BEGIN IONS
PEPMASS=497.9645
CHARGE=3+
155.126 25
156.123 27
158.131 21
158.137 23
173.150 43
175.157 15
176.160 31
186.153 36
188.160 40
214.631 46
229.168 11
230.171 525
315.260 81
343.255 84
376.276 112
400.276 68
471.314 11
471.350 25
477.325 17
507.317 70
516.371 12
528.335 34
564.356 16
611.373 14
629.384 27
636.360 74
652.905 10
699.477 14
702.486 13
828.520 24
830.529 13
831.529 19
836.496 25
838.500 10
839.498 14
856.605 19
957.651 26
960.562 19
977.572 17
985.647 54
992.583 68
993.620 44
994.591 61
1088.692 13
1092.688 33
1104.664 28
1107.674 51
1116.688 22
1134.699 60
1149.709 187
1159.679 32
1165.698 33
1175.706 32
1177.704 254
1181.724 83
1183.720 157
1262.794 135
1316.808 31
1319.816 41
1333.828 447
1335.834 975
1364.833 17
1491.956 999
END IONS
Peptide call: [+229.1629]-VAAGTLDASTK[+229.1629]
P(correct): 0.90
Molecular formula: C59[13C]8H116N14[15N]2O21
Theoretical neutral mass: 1490.8710 Da
Matched intensity: 15%
Bonds covered: 7 of 10
Taxon: Homo sapiens
Stretches of unproven order: V1-A2, L6-A8
Peak assignments: 230.171 -> whole tag; 376.276 -> y1; 400.276 -> b2; 471.314 -> b3; 477.325 -> y2; 528.335 -> b4; 564.356 -> y3; 611.373 -> b5-H2O; 629.384 -> b5

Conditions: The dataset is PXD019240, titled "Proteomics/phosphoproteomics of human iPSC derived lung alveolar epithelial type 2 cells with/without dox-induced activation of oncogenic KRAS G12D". The sample material stems from Homo sapiens. The sample: strain: iPSC line with NKX2-1 GFP and SFTPC tdTomato reporters; material: iPSC-derived alveolar epithelial type 2 cells; genotype: doxycycline-inducible KRAS G12D in AAVS1; extract: whole proteome; tmt mix: doxycycline vs vehicle. Enzyme: trypsin. Measurements were performed with Q Exactive HF-X as the instrument. Multiply charged fragments may be listed at their singly charged m/z, since the data were charge-deconvoluted.